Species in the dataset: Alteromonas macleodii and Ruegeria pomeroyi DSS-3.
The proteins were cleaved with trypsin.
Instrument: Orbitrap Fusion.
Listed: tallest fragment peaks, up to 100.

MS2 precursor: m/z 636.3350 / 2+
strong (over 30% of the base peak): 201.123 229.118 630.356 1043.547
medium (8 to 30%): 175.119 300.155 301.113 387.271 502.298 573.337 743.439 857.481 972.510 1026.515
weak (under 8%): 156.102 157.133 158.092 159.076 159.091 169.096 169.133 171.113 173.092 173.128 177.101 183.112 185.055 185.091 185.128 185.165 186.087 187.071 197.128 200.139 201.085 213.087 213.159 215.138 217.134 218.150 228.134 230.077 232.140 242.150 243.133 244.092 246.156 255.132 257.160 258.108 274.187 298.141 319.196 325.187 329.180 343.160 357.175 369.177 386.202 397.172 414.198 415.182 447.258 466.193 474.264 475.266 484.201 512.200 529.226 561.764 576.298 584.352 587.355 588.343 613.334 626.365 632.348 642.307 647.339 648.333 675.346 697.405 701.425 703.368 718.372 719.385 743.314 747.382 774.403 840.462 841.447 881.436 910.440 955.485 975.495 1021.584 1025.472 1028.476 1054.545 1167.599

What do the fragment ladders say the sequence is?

The neutral mass is 1270.655 Da for the 2+ precursor at m/z 636.3350.

The y series is read from the C-terminus and starts from water plus a proton (19.018):
y1 175.119: +156.101 = R
y2 274.187: +99.068 = V
y3 387.271: +113.084 = L/I
y4 502.298: +115.027 = D
y5 573.337: +71.039 = A
y6 630.356: +57.019 = G
y7 743.439: +113.083 = L/I
y8 857.481: +114.042 = N
y9 972.510: +115.029 = D
y10 1043.547: +71.037 = A
From the end of the y ladder to the whole peptide (MH+): 228.12 = a gap consistent with D + L/I, or E + V

b series from the N-terminal end, starting value H+ (1.007):
b2 229.118: +228.111 = a gap consistent with D + L/I, or E + V, or M + P
b3 300.155: +71.037 = A
b4 415.182: +115.027 = D
b5 529.226: +114.044 = N
b6 642.307: +113.081 = L/I

From these steps alone: <228.111>ADNLGADLVR. L stands for leucine or isoleucine, which have the same mass.

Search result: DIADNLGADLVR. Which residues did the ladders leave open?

DI weighs 228.111, for the gap of 228.111.
Calculated mass 1270.652 Da; observed 1270.655 Da.

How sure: very high
What each peak is: {"201.123": "a2", "630.356": "y6", "229.118": "b2", "1043.547": "y10", "972.510": "y9", "857.481": "y8", "175.119": "y1", "387.271": "y3", "743.439": "y7", "1026.515": "y10-NH3", "301.113": "internal ADN", "300.155": "b3", "573.337": "y5", "502.298": "y4", "171.113": "internal LG", "187.071": "internal AD", "200.139": "internal NL-CO", "357.175": "internal LGAD", "414.198": "internal IADN", "512.200": "b5-NH3", "840.462": "y8-NH3", "230.077": "internal DN", "274.187": "y2", "642.307": "b6", "158.092": "y1-NH3", "955.485": "y9-NH3", "185.128": "internal IA", "228.134": "internal NL", "343.160": "internal DNL", "157.133": "internal IA-CO", "415.182": "b4", "185.165": "internal LV-CO", "529.226": "b5", "257.160": "y2-NH3", "159.076": "internal AD-CO", "244.092": "internal GAD", "613.334": "y6-NH3", "213.159": "internal LV", "397.172": "b4-H2O", "242.150": "internal LGA"}